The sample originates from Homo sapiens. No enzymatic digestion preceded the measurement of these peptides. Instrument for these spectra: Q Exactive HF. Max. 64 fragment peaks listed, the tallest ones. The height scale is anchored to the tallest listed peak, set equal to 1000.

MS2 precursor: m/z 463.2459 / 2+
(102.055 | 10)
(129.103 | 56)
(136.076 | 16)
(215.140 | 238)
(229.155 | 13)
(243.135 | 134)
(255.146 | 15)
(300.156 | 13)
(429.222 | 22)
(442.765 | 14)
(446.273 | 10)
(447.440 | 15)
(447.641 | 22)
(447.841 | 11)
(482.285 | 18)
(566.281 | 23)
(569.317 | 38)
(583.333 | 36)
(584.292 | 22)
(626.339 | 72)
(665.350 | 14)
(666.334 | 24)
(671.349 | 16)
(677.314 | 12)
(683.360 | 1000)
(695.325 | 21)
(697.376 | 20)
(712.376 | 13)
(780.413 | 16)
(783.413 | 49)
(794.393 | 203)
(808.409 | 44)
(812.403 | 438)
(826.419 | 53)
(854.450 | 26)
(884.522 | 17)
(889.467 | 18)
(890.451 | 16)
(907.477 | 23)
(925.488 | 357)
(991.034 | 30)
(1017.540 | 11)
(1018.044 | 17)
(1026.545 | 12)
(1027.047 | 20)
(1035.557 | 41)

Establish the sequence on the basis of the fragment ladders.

The 2+ precursor at m/z 463.2459 corresponds to a neutral mass of 924.477 Da.

Here is the y series, read from the C-terminus and starting from water plus a proton (19.018):
y2 255.146: +236.128 = a gap, perhaps H + V
y4 482.285: +227.139 = a gap, perhaps A + R, or L/I + N, or Q + V
y5 569.317: +87.032 = S
y6 626.339: +57.022 = G
y7 683.360: +57.021 = G
y8 812.403: +129.043 = E
From the last y ion up to MH+: 113.08 = L/I

Stepping through the b ions from the N-terminus, beginning from a proton (1.007):
b2 243.135: +242.128 = a gap, perhaps E + L/I, or K + N
b3 300.156: +57.021 = G
b? 671.349: +371.193 = a gap, left open
b? 808.409: +137.060 = H
Interval from the last b ion to the full peptide (MH+ less H2O): 99.06 = V

The steps fix LEGGS[gap 227.139]HV, where a mass stands for residues that they leave open. Mass does not tell L from I, so L stands for either.

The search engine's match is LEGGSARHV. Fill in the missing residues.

The gap of 227.139 is AR, calculated 227.138.
Peptide mass: 924.478 Da (calculated).

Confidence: very high
Fragment matches:
102.055,E immonium
215.140,a2
243.135,b2
255.146,y2
300.156,b3
482.285,y4
569.317,y5
626.339,y6
665.350,y7-H2O
666.334,y7-NH3
671.349,b7
683.360,y7
780.413,a8
794.393,y8-H2O
808.409,b8
812.403,y8
925.488,p